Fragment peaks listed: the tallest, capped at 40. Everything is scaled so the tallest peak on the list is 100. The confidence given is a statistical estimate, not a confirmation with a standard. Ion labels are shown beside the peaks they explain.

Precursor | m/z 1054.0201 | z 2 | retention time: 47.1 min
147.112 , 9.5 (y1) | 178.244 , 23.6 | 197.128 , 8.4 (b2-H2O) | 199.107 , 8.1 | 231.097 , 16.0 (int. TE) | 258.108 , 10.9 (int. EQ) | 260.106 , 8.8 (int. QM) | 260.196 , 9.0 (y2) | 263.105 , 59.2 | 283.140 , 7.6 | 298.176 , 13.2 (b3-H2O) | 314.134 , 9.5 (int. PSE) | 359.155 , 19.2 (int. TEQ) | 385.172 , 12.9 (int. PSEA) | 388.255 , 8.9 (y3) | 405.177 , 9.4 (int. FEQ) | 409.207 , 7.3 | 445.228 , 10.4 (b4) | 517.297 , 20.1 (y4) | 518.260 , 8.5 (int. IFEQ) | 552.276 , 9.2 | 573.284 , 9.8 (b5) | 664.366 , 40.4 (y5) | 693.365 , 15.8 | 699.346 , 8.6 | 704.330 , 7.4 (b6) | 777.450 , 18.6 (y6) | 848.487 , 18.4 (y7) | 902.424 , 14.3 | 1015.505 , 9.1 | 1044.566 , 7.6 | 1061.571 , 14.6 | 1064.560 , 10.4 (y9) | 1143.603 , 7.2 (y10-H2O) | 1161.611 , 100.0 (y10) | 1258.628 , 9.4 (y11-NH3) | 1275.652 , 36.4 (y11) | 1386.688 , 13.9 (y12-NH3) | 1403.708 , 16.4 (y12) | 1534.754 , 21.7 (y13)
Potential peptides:
1. LTTEQMQNPSEAIFEQIK (prob. 0.99)
Mods: none | Chemical formula: C91H147N23O32S | Theoretical neutral mass: 2106.0303 Da | Precursor error: -2.2 ppm | Explained intensity: 72% | Bonds covered: 13 of 17 | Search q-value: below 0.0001 | Observed mass: 2106.026 Da

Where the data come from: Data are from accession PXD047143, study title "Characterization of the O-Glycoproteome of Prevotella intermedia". Sample origin: Prevotella intermedia ATCC 25611 = DSM 20706. Recorded for this sample: strain: ATCC 25611. enzyme=trypsin. Spectra were acquired on Orbitrap Fusion Lumos.